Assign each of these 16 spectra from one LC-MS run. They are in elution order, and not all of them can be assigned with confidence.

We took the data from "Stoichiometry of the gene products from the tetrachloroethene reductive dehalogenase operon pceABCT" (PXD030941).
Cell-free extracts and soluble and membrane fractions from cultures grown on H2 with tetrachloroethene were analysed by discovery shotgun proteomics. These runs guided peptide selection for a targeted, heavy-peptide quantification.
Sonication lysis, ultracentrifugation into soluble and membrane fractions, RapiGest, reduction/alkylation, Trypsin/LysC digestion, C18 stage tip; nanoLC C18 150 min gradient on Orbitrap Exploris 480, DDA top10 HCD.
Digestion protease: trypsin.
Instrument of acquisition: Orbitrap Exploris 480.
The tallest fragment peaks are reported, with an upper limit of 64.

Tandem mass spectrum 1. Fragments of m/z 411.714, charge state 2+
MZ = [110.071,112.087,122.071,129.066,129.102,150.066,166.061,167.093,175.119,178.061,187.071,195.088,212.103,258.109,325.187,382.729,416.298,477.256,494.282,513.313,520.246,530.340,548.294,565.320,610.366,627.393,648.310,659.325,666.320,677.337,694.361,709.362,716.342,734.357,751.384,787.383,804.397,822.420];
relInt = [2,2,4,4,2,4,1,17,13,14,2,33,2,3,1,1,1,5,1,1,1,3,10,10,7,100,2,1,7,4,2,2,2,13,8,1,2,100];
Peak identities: 112.087 imm. R-NH3, 129.066 b(2), 175.119 y(1), 258.109 b(3), 477.256 y(3)-NH3, 494.282 y(3), 548.294 y(4)-NH3, 565.320 y(4), 648.310 b(6), 677.337 y(5)-NH3, 694.361 y(5), 734.357 y(6)-NH3, 751.384 y(6), 822.420 parent
Possible peptides:
1. AGEAYRR - very high
Elemental formula: C34H55N13O11 | Monoisotopic mass: 821.4144 Da

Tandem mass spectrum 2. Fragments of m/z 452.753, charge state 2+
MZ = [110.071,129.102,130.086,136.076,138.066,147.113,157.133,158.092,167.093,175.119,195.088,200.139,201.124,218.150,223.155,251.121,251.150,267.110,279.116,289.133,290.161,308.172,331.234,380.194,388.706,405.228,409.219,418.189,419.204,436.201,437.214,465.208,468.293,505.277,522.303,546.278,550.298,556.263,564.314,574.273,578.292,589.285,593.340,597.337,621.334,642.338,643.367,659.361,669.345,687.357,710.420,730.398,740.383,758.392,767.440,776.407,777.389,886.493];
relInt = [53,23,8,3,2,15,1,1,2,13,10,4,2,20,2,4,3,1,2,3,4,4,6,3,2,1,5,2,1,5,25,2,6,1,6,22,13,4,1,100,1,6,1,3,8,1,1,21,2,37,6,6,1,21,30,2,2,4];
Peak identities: 110.071 imm. H, 129.102 y(1)-H2O, 130.086 y(1)-NH3, 147.113 y(1), 167.093 a(2), 195.088 b(2), 200.139 y(2)-H2O, 201.124 y(2)-NH3, 218.150 y(2), 223.155 int HL-CO, 251.150 int HL, 267.110 int EH, 290.161 b(3)-H2O, 308.172 b(3), 331.234 y(3), 380.194 int LEH, 409.219 a(4), 419.204 b(4)-H2O, 437.214 b(4), 468.293 y(4), 546.278 a(5), 556.263 b(5)-H2O, 574.273 b(5), 597.337 y(5), 659.361 a(6), 669.345 b(6)-H2O, 687.357 b(6), 710.420 y(6), 730.398 a(7), 740.383 b(7)-H2O, 758.392 b(7), 767.440 y(7)
Possible peptides:
1. HGLEHLAK - very high
Elemental formula: C40H65N13O11 | Monoisotopic mass: 903.4926 Da

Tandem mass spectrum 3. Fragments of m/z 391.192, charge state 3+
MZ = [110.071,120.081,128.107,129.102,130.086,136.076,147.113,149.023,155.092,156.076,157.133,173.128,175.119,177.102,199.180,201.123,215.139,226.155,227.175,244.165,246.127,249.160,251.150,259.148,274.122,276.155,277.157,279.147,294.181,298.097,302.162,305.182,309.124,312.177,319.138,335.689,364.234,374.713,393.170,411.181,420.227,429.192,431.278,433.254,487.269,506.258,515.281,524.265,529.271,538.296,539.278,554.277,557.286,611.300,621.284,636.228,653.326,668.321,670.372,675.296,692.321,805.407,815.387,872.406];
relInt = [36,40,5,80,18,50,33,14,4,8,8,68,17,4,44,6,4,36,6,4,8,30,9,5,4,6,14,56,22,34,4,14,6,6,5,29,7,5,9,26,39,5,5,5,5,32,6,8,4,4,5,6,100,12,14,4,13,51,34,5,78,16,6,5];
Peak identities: 110.071 imm. H, 120.081 imm. F, 157.133 a(2), 175.119 y(1), 554.277 y(5), 611.300 y(6), 668.321 y(7), 815.387 y(8), 872.406 y(9)
Possible peptides:
1. IADGFGGGGHQR - high
Elemental formula: C49H74N18O16 | Monoisotopic mass: 1170.5530 Da

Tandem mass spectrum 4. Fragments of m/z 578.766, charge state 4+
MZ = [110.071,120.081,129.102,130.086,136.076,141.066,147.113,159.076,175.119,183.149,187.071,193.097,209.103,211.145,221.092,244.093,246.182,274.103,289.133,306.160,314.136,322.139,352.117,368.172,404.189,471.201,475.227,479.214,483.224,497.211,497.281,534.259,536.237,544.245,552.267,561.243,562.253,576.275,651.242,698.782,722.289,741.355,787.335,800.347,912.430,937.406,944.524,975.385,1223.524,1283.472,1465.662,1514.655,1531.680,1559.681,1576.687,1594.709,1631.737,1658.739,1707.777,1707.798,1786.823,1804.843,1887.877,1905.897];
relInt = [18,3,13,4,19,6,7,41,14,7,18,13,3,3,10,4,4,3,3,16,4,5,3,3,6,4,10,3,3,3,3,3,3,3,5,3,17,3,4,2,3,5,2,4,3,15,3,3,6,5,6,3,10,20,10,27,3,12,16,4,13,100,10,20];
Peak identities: 110.071 imm. H, 129.102 y(1)-H2O, 130.086 y(1)-NH3, 136.076 imm. Y, 147.113 y(1), 159.076 a(2), 183.149 int PI-CO, 187.071 b(2), 193.097 int GY-CO, 211.145 int PI, 221.092 int GY, 244.093 b(3), 246.182 y(2), 322.139 int GYT, 483.224 y(8)²⁺, 497.281 y(4), 741.355 y(6), 1223.524 y(10), 1465.662 y(12), 1576.687 y(13)-H2O, 1594.709 y(13), 1707.798 y(14), 1786.823 y(15)-H2O, 1804.843 y(15), 1887.877 y(16)-H2O, 1905.897 y(16)
Possible peptides:
1. DAGYTPIENKEESHEDNHVK - very high
Elemental formula: C97H146N28O38 | Monoisotopic mass: 2311.0353 Da

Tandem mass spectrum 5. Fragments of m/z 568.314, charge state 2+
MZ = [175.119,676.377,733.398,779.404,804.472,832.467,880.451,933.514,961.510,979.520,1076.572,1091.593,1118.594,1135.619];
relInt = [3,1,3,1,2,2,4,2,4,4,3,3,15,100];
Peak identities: 175.119 y(1), 676.377 b(6), 733.398 b(7), 779.404 y(7), 804.472 a(8), 832.467 b(8), 880.451 y(8), 933.514 a(9), 961.510 b(9), 979.520 y(9), 1135.619 parent
Possible peptides:
1. RVTYGVGVER - high
Elemental formula: C49H82N16O15 | Monoisotopic mass: 1134.6146 Da

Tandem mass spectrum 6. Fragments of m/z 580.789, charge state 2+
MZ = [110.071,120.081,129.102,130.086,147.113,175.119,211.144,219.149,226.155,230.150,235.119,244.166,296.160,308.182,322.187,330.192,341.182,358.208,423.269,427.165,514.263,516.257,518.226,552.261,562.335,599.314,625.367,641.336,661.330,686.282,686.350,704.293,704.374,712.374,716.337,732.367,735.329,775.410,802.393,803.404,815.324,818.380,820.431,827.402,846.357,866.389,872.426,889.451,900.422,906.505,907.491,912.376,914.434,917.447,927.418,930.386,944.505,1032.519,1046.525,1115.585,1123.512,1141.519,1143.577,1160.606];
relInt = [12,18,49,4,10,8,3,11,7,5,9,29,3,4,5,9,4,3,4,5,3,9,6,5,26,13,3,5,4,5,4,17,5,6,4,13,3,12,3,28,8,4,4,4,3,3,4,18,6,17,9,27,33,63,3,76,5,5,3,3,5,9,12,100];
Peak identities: 110.071 imm. H, 120.081 imm. F, 175.119 y(1), 219.149 a(2), 641.336 y(5), 712.374 y(6), 827.402 y(7), 914.434 y(8)
Possible peptides:
1. FVSDASHELR - high
Elemental formula: C50H77N15O17 | Monoisotopic mass: 1159.5622 Da

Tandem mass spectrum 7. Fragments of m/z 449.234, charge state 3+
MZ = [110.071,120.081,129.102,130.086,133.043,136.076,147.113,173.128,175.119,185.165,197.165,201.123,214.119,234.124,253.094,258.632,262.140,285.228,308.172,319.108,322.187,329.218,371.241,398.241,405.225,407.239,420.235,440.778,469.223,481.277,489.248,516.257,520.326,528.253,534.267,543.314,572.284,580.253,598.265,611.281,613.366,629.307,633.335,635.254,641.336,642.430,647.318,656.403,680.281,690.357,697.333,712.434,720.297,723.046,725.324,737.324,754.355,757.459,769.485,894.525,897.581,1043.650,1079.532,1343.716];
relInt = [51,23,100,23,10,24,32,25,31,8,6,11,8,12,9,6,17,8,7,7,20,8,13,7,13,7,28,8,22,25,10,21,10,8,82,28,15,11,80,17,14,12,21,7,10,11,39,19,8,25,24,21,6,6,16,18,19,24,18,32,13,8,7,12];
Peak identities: 110.071 imm. H, 120.081 imm. F, 175.119 y(1), 322.187 y(2), 405.225 y(3)-H2O
Possible peptides:
1. QVIDTQTHTFR - low
Likely interfering peptide: KTVC(cam)TGVEM(ox)FR, 3+, precursor 448.55. Ions: 329.218 b(3), 469.223 y(3), 489.248 b(4), 598.265 y(4), 647.318 b(6), 697.333 y(5), 754.355 y(6)

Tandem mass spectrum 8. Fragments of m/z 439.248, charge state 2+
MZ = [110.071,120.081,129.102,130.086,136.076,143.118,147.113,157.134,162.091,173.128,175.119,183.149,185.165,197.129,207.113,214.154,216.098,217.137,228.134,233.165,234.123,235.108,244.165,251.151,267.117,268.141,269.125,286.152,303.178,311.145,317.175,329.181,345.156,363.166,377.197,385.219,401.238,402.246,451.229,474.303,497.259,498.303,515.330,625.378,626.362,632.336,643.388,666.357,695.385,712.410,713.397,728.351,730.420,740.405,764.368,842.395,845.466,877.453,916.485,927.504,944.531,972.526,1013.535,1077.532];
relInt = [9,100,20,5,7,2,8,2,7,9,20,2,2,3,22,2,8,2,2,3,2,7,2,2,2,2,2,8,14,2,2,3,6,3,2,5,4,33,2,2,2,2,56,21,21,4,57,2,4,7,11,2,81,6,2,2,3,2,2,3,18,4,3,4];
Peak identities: 120.081 imm. F, 175.119 y(1), 207.113 a(2), 216.098 int SQ, 228.134 int VQ, 235.108 b(2), 286.152 y(2)-NH3, 303.178 y(2), 329.181 int SQL, 345.156 b(3)-H2O, 363.166 b(3), 385.219 y(3)-NH3, 402.246 y(3), 498.303 y(4)-NH3, 515.330 y(4), 626.362 y(5)-NH3, 643.388 y(5), 712.410 y(6)-H2O, 713.397 y(6)-NH3, 730.420 y(6)
Possible peptides:
1. FSQLVQR - very high
Elemental formula: C39H64N12O11 | Monoisotopic mass: 876.4818 Da

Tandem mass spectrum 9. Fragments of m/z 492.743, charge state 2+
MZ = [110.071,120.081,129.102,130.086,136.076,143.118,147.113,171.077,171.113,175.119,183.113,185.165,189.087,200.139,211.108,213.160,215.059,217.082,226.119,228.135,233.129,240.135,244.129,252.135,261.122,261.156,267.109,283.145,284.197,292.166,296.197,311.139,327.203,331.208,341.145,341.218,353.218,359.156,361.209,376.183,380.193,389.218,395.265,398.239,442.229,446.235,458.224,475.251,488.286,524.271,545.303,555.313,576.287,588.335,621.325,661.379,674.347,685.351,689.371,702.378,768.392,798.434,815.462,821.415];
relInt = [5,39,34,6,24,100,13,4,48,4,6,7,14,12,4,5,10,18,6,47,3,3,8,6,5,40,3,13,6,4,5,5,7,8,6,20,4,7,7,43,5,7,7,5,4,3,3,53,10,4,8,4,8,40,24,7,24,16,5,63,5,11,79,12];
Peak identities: 120.081 imm. F, 136.076 imm. Y, 175.119 y(1), 283.145 a(2), 311.139 b(2), 331.208 y(3), 446.235 y(4), 545.303 y(5), 674.347 y(6), 821.415 y(7)
Possible peptides:
1. YFEVDGVR - high
Elemental formula: C45H65N11O14 | Monoisotopic mass: 983.4712 Da
Likely interfering peptide: AVLNIVDNK, 2+, precursor 493.29. Ions: 147.113 y(1), 171.113 b(2), 261.156 y(2), 284.197 b(3), 376.183 y(3), 398.239 b(4), 475.251 y(4), 588.335 y(5), 702.378 y(6), 815.462 y(7)

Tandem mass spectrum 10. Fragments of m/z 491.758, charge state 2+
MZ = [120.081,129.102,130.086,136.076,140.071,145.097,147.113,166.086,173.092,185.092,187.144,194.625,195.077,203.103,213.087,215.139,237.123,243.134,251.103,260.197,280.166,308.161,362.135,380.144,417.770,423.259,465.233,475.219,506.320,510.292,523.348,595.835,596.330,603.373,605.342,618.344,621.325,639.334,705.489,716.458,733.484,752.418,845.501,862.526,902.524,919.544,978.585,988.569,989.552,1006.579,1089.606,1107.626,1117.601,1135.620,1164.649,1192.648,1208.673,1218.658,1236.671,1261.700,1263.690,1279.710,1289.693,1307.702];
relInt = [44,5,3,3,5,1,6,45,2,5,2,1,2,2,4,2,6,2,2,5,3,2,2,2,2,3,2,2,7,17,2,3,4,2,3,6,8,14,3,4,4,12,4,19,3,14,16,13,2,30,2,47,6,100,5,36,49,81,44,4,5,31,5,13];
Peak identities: 129.102 y(1)-H2O, 130.086 y(1)-NH3, 136.076 imm. Y, 147.113 y(1), 203.103 a(2), 213.087 b(2)-H2O, 260.197 y(2), 423.259 y(3), 510.292 y(4), 621.325 y(5)-H2O, 639.334 y(5), 752.418 y(6)
Possible peptides:
1. ETLESYIK - high
Elemental formula: C44H71N9O16 | Monoisotopic mass: 981.5019 Da

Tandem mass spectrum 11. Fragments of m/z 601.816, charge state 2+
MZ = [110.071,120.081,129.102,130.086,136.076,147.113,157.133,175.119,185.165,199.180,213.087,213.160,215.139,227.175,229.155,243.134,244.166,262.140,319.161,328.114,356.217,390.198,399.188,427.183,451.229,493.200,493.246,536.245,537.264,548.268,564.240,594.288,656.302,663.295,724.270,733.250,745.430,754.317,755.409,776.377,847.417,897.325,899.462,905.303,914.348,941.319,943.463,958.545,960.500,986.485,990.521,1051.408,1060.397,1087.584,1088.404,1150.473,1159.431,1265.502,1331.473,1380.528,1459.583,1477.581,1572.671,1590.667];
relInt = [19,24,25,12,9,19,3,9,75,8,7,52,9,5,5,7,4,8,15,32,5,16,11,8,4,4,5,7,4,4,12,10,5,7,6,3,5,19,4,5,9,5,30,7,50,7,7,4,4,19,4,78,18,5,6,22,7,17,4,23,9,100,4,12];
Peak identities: 129.102 y(1)-H2O, 130.086 y(1)-NH3, 147.113 y(1), 215.139 a(2), 243.134 b(2), 356.217 b(3), 390.198 y(3), 548.268 y(5), 663.295 y(6), 776.377 y(7), 847.417 y(8), 960.500 y(9)
Possible peptides:
1. ELIALDGTENK - high
Elemental formula: C51H87N13O20 | Monoisotopic mass: 1201.6190 Da
Likely interfering peptide: VIIPDDVHC(cam)C(cam)GFAGDK, 3+, precursor 601.61. Ions: 213.160 b(2), 262.140 y(2), 319.161 y(3), 537.264 y(5), 594.288 y(6), 754.317 y(7), 914.348 y(8), 1051.408 y(9), 1150.473 y(10), 1265.502 y(11), 1380.528 y(12), 1477.581 y(13), 1590.667 y(14)

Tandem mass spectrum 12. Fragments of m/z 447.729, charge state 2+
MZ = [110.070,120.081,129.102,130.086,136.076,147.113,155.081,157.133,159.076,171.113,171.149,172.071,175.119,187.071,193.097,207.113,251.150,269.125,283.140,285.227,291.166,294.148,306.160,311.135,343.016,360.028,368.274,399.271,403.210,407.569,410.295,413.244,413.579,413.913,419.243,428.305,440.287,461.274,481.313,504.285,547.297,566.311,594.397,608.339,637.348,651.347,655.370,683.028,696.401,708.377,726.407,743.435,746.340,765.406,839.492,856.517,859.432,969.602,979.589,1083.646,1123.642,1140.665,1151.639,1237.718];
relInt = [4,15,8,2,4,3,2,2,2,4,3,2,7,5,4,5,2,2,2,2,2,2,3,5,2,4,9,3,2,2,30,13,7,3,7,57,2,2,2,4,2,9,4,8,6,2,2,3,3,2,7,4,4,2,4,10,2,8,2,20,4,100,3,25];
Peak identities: 120.081 imm. F, 159.076 a(2), 175.119 y(1), 187.071 b(2), 306.160 y(2), 311.135 b(4)-H2O, 419.243 y(3), 566.311 y(4), 637.348 y(5), 765.406 y(7)
Possible peptides:
1. EGAAFLMR - high
Elemental formula: C39H63N11O11S | Monoisotopic mass: 893.4429 Da
Likely interfering peptide: TPGNIIAIRPMR, 3+, precursor 446.93. Ions: 403.210 y(3), 743.435 y(6), 856.517 y(7), 969.602 y(8), 1083.646 y(9), 1140.665 y(10), 1237.718 y(11)

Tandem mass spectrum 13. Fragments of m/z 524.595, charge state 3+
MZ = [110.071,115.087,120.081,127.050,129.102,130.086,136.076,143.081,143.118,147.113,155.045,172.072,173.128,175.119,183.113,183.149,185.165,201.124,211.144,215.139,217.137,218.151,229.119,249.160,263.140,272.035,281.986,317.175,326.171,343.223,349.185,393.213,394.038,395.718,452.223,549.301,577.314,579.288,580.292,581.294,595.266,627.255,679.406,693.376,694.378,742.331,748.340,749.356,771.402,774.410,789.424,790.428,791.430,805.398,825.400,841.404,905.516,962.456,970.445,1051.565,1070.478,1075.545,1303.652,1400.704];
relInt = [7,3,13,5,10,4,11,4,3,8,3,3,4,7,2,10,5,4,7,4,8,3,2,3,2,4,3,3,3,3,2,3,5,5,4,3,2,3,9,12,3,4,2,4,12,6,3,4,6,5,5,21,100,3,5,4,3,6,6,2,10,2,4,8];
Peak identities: 110.071 imm. H, 129.102 y(1)-H2O, 130.086 y(1)-NH3, 136.076 imm. Y, 147.113 y(1), 155.045 b(2)-NH3, 172.072 b(2), 201.124 y(2)-NH3, 218.151 y(2), 825.400 y(7), 962.456 y(8), 1075.545 y(9), 1303.652 y(11), 1400.704 y(12)
Possible peptides:
1. GNPLDLHSYEDIAK - very high
Elemental formula: C69H106N18O24 | Monoisotopic mass: 1570.7627 Da

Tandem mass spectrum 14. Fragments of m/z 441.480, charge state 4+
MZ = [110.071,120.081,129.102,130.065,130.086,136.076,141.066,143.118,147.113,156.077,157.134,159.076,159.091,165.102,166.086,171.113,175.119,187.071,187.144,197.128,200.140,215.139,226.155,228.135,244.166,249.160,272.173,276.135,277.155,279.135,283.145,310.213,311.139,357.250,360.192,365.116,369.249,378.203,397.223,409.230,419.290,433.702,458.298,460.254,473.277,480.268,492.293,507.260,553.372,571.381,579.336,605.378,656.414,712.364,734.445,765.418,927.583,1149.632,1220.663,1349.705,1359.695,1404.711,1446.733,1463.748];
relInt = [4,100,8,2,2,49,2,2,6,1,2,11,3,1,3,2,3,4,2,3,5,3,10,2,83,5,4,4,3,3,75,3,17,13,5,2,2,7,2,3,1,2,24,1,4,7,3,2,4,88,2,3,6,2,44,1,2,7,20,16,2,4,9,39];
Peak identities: 110.071 imm. H, 159.076 a(2), 159.091 imm. W, 175.119 y(1), 187.071 b(2), 272.173 y(2), 409.230 y(3), 480.268 y(4), 579.336 y(5), 765.418 y(6), 1149.632 y(9), 1220.663 y(10), 1349.705 y(11), 1446.733 y(12)-NH3, 1463.748 y(12)
Possible peptides:
1. DAINEALRDWVAHPR - very high
Elemental formula: C77H119N25O23 | Monoisotopic mass: 1761.8911 Da

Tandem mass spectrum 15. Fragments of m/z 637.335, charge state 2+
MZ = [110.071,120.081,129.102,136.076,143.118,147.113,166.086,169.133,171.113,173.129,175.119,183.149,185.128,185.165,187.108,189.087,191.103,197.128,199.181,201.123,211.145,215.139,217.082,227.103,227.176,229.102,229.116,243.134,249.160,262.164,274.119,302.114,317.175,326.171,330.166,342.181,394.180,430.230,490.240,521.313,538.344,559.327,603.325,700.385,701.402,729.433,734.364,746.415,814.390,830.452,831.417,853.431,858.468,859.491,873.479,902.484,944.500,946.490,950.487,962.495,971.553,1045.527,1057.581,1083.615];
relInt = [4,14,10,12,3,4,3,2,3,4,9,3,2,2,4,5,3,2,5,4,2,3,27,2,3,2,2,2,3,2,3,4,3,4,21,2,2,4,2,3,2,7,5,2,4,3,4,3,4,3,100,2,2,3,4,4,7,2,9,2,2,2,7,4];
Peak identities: 175.119 y(1), 183.149 int IP-CO, 189.087 a(2), 199.181 int LI-CO, 211.145 int IP, 215.139 int EL-CO, 217.082 b(2), 227.176 int LI, 229.102 int PM, 243.134 int EL, 330.166 b(3), 342.181 int IPM, 490.240 y(3), 603.325 y(4), 734.364 y(5), 814.390 y(6)-NH3, 831.417 y(6), 944.500 y(7), 1057.581 y(8)
Possible peptides:
1. SELIPMIWER - very high
Elemental formula: C58H92N14O16S | Monoisotopic mass: 1272.6536 Da

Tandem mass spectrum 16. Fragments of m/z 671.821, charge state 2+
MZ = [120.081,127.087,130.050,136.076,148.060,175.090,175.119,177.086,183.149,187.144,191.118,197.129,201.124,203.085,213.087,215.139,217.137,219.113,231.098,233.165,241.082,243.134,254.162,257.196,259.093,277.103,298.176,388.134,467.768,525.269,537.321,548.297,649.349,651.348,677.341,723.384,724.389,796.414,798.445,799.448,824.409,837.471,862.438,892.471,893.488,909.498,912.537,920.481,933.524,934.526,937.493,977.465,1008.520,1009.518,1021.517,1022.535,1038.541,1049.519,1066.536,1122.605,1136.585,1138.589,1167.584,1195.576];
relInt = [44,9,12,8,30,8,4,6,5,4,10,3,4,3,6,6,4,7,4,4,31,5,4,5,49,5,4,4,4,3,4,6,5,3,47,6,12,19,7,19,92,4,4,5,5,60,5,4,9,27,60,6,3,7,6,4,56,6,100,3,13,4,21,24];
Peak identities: 120.081 imm. F, 130.050 y(1)-H2O, 148.060 y(1), 215.139 int LE-CO, 243.134 int LE, 254.162 b(2), 259.093 y(2)-H2O, 277.103 y(2), 388.134 y(3)-H2O, 548.297 b(4), 649.349 a(5), 677.341 b(5), 796.414 a(6), 824.409 b(6), 909.498 a(7), 937.493 b(7), 1038.541 a(8), 1049.519 b(8)-NH3, 1066.536 b(8), 1167.584 a(9), 1195.576 b(9)
Possible peptides:
1. RPFFEFLEEE - very high
Elemental formula: C64H87N13O19 | Monoisotopic mass: 1341.6241 Da